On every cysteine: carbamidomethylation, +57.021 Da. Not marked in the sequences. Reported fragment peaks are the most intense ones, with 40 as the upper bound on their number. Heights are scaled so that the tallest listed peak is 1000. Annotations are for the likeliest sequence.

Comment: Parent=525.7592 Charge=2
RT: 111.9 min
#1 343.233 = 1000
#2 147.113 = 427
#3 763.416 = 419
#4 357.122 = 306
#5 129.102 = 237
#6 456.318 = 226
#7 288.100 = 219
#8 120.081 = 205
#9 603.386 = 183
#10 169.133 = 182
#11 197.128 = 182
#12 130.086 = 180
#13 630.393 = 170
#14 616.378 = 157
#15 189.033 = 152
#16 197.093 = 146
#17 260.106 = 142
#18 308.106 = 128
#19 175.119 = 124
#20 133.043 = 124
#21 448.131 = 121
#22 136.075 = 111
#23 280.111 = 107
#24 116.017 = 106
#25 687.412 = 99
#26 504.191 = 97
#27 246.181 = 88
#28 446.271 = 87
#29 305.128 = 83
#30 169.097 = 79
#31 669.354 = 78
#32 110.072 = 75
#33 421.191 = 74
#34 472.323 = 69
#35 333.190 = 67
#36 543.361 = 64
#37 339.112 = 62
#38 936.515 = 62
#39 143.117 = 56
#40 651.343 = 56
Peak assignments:
y1	147.113
y2	246.181
y3	343.233
y4	456.318
y5	603.386
y6	763.416
b1	189.033
b2	288.100
b3	448.131
y1-H2O	129.102
y1-NH3	130.086
a2	260.106
internal-PV-CO	169.133
internal-PV	197.128
internal-CF-CO	280.111
internal-CF	308.106
internal-CFL	421.191
imm F	120.081
imm C(cam)	133.043
Peptide call: (fo)-CVCFLPVK - strong, 90%
Formula: C47H75N11O12S2
Monoisotopic mass: 1049.5038 Da
Backbone bonds with an ion: 7 of 7
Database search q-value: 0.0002
Protein's organism: Mus musculus
Measured neutral mass: 1049.504 Da

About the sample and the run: Material from Mus musculus was analysed. The sample: genotype: wild type; material: skeletal muscle; extract: integral membrane fraction (carbonate-extracted); time: adult. Enzyme: trypsin.